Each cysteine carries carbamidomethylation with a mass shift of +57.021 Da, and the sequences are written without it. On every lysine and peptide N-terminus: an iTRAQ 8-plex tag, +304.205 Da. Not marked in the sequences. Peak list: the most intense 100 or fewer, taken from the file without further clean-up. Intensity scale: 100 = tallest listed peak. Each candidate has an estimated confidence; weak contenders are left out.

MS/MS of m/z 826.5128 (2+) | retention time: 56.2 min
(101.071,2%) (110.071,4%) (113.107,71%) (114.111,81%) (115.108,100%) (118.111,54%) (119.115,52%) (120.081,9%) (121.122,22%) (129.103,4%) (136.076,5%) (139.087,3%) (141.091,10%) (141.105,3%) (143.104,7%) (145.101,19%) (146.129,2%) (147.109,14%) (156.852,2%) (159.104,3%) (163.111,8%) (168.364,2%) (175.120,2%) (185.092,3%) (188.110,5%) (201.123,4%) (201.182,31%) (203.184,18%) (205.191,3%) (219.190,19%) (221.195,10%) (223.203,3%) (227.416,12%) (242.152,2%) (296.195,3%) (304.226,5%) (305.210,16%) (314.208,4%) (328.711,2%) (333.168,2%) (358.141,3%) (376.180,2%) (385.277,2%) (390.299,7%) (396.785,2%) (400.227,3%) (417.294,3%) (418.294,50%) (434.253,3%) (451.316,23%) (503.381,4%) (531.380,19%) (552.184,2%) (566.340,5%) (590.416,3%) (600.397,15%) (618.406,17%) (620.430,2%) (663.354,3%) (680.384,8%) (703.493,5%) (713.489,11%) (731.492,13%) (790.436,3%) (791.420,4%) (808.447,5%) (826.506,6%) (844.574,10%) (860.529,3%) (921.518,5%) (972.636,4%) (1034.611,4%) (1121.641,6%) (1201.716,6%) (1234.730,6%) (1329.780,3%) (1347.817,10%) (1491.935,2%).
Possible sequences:
1. LLSLLQNDK, 99%
Modifications: only the fixed ones
Chemical formula: C60[13C]14H130N18[15N]2O21
Calculated monoisotopic mass: 1651.0130 Da
Mass error: -1.2 ppm
Share of listed intensity explained: 72%
Protein: Sepiapterin reductase (SPR, A0A452FWA7)
Protein positions: 247-255
Taxon: Capra hircus
Ion assignments:
- 101.071: imm Q
- 113.107: reporter ion
- 114.111: reporter ion
- 115.108: reporter ion
- 118.111: reporter ion
- 119.115: reporter ion
- 121.122: reporter ion
- 201.123: internal LS
- 296.195: internal LSL-H2O
- 305.210: tag ion
- 314.208: internal LSL
- 390.299: a1+
- 418.294: b1+
- 451.316: y1+
- 503.381: a2+
- 531.380: b2+
- 566.340: y2+
- 590.416: a3+
- 600.397: b3-H2O+
- 618.406: b3+
- 663.354: y3-NH3+
- 680.384: y3+
- 713.489: b4-H2O+
- 731.492: b4+
- 790.436: y4-H2O+
- 791.420: y4-NH3+
- 808.447: y4+
- 826.506: precursor++
- 844.574: b5+
- 921.518: y5+
- 972.636: b6+
- 1034.611: y6+
- 1121.641: y7+
- 1201.716: b8+
- 1234.730: y8+

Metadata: This sample is of Capra hircus origin. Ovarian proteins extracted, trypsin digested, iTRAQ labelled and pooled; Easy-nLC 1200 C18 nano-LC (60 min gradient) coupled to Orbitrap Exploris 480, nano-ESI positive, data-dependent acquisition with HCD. Experimental condition: strain: Anhui white goat; material: ovary; itraq mix: prepubertal and pubertal ovaries. The peptides come from proteins digested with trypsin.